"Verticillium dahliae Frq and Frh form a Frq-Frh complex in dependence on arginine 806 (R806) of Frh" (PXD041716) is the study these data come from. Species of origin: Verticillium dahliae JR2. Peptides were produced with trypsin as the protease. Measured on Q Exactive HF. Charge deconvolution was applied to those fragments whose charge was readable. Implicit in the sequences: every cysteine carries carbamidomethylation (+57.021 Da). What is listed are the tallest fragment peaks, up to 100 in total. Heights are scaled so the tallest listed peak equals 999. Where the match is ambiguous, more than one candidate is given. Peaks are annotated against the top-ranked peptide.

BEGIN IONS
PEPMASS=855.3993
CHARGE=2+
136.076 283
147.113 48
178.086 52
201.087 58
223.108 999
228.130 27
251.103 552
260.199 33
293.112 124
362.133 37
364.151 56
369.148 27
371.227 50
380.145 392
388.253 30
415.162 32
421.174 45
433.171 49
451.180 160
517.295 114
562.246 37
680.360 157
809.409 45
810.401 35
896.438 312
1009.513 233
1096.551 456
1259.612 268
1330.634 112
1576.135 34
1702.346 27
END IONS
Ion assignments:
| m/z | ion |
|---|---|
| 147.113 | y1+ |
| 260.199 | y2+ |
| 388.253 | y3+ |
| 517.295 | y4+ |
| 680.360 | y5+ |
| 809.409 | y6+ |
| 896.438 | y7+ |
| 1009.513 | y8+ |
| 1096.551 | y9+ |
| 1259.612 | y10+ |
| 1330.634 | y11+ |
| 251.103 | b2+ |
| 380.145 | b3+ |
| 451.180 | b4+ |
| 371.227 | y3-NH3+ |
| 362.133 | b3-H2O+ |
| 433.171 | b4-H2O+ |
| 223.108 | a2+ |
| 201.087 | int EA |
| 293.112 | int YE |
| 364.151 | int YEA |
| 421.174 | int YEQ |
| 136.076 | Y immonium |
Potential peptides: {"SYEAYSLSEYEQIK": "99%"}
Modifications: none
Mass error: +0.5 ppm
Intensity explained: 94%
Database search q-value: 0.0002
Order not fixed by the main ion series: S1-Y2